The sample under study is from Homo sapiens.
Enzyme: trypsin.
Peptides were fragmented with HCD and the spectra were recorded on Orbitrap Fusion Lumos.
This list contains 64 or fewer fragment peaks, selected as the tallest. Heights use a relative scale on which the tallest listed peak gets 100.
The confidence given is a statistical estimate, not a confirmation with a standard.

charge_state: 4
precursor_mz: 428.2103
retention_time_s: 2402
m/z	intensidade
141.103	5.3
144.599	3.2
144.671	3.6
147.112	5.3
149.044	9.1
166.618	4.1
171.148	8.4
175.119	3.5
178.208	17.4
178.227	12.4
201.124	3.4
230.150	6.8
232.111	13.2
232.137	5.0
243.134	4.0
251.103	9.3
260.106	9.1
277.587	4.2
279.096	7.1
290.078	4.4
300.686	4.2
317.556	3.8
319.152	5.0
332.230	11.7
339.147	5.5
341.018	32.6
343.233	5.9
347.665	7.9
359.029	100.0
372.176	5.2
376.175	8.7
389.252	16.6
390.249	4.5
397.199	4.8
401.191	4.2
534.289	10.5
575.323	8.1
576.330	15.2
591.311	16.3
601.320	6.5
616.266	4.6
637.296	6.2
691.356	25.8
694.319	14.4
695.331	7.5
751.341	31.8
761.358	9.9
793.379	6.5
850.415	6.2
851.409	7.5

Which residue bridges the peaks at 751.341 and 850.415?
Difference 99.074, in line with valine (V) (residue mass 99.068).

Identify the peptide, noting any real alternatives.
TKIEEC[Carbamidomethyl]VVC[Carbamidomethyl]SDK[GG]K
Conf.: 0.98

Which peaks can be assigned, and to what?
147.112: y1, 230.150: b2, 343.233: b3, 372.176: b6-H2O^2, 376.175: y5^2, 389.252: y2, 591.311: y4, 601.320: b5, 751.341: y5, 761.358: b6, 850.415: y6